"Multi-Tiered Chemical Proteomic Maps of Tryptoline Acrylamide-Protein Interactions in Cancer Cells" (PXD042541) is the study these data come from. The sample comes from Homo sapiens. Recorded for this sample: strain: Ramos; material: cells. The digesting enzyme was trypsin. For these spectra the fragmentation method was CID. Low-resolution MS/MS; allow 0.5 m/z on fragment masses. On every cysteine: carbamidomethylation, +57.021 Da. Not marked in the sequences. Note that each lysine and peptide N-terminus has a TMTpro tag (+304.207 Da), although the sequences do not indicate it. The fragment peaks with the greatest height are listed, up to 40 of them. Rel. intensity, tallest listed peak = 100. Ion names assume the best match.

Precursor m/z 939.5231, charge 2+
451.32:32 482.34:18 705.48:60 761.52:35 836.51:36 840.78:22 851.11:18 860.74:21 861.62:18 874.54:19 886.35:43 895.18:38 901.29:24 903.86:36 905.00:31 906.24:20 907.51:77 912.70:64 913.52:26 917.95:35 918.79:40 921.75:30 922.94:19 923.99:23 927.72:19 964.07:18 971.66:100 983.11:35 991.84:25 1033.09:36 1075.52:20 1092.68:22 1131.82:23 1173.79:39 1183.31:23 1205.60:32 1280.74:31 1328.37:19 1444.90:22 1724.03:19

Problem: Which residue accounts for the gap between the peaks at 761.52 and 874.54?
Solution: A residue mass of 113.08, that of leucine or isoleucine (L/I), matches the observed gap of 113.02.

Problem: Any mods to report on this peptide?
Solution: No, none.

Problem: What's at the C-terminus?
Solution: Lysine, written K.

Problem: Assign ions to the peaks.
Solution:
| m/z | ion |
|---|---|
| 451.32 | y1 |
| 761.52 | y3 |
| 874.54 | y4 |
| 971.66 | y5 |
| 1173.79 | y7 |
| 1444.90 | y10 |
| 705.48 | b4 |
| 836.51 | b5 |
| 907.51 | b6 |
| 1280.74 | b9 |

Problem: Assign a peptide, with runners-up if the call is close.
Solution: EVGDMAPIYFK (99%)

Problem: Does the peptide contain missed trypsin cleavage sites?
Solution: It has none.

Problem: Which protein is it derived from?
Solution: CWF19-like protein 2 (CWF19L2, Q2TBE0), residues 776 to 786.

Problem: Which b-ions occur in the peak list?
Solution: b4, b5, b6 and b9.

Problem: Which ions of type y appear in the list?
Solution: y1, y3, y4, y5, y7 and y10.